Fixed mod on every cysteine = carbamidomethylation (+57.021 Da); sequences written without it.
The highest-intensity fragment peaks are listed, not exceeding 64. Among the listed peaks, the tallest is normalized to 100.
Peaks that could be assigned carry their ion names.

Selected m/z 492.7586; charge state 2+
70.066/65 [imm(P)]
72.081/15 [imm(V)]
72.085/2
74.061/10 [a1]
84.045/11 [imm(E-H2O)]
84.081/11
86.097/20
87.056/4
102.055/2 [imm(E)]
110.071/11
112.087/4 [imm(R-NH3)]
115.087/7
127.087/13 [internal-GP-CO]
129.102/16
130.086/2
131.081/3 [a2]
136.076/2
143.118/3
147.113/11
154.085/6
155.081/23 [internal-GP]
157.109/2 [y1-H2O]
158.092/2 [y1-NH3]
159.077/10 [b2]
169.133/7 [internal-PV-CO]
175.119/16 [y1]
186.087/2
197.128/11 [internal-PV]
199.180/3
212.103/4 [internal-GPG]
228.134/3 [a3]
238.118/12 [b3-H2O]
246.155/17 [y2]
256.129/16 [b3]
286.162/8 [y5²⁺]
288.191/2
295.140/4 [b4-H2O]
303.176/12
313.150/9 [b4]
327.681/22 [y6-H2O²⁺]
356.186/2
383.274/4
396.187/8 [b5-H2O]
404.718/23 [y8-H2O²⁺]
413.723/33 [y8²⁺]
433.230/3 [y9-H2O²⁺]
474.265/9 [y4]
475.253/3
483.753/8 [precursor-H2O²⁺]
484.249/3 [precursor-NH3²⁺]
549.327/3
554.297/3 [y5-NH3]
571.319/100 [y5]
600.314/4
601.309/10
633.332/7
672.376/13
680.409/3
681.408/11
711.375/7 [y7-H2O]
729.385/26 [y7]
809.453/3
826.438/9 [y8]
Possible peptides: {"TGPGTPVEAR": "very high, 99%"}
Molecular formula: C41H69N13O15; Monoisotopic mass: 983.5036 Da; Protein: Dolichol-phosphate mannosyltransferase (RAM_40000, A0A9R0P513); Species: Amycolatopsis mediterranei; Order not fixed by the main ion series: T1-G2, V7-E8

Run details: The sample material stems from Amycolatopsis mediterranei S699. Sample details: material: cells. Digestion was done with trypsin. The mass spectrometer used for acquisition was Q Exactive.